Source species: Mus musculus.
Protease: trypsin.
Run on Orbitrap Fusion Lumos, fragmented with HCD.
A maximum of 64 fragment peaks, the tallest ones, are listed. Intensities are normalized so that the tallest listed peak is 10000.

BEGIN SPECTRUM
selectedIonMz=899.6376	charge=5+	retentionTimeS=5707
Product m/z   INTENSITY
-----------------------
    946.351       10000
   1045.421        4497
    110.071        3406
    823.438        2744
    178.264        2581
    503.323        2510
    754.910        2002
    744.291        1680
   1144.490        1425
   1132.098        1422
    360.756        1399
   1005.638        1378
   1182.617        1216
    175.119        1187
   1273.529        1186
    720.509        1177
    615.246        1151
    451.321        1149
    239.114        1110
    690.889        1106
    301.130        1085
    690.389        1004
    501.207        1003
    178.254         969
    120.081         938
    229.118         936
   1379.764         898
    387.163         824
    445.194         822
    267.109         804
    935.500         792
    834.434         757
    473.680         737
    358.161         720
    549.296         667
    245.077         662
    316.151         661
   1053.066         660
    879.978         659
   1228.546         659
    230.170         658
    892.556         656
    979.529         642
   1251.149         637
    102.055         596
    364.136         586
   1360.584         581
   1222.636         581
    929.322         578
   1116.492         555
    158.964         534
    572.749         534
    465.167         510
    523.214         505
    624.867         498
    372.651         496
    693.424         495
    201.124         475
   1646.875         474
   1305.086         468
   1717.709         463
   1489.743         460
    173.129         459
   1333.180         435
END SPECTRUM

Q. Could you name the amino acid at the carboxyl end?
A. Arginine, symbol R.

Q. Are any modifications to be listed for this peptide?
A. Yes, this peptide has a TMTpro tag on K34.

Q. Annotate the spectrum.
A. imm E = 102.06 | imm H = 110.07 | imm F = 120.08 | int(SL-28) = 173.13 | y1 = 175.12 | int(SL) = 201.12 | int(VE) = 229.12 | int(HT) = 239.11 | int(DE) = 245.08 | int(HE) = 267.11 | int(YH) = 301.13 | int(VES) = 316.15 | int(LDE) = 358.16 | y3^2 = 360.76 | b6-17^2 = 364.14 | b6^2 = 372.65 | b3 = 387.16 | int(ESLD) = 445.19 | b8-17^2 = 465.17 | b8^2 = 473.68 | b4 = 501.21 | y6^2 = 503.32 | b9^2 = 523.21 | y11^3 = 549.30 | b10^2 = 572.75 | b5 = 615.25 | y8^2 = 624.87 | y9^2 = 690.39 | y9^2 13C = 690.89 | y3 = 720.51 | b6 = 744.29 | y10^2 = 754.91 | y11^2 = 823.44 | y19^3 = 834.43 | y12^2 = 879.98 | y5 = 892.56 | b8-17 = 929.32 | y13-17^2 = 935.50 | b8 = 946.35 | y14^2 = 979.53 | y6 = 1005.64 | b9 = 1045.42 | y15^2 = 1053.07 | b19^2 = 1116.49 | y17^2 = 1132.10 | b10 = 1144.49 | y18^2 = 1182.62 | y19^2 = 1251.15 | b11 = 1273.53 | y9 = 1379.76 | b15 = 1717.71

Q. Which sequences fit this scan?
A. RDDNNESDVVESLDEIYHTGTFAQIHEMQDLGDK(tmtpro)LR
Assignment confidence: 99%
Alternative assignments: none close

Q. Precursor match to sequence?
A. The calculated m/z is 899.6346, so the error is +3.3 ppm.

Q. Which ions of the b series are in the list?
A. b3, b4, b5, b6, b8, b9, b10, b11, b15 and b19.

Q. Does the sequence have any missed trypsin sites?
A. Yes: after R1 and K34 (2 in all).

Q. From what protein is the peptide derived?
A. Lon protease homolog, mitochondrial (Lonp1, Q8CGK3), residues 158 to 193.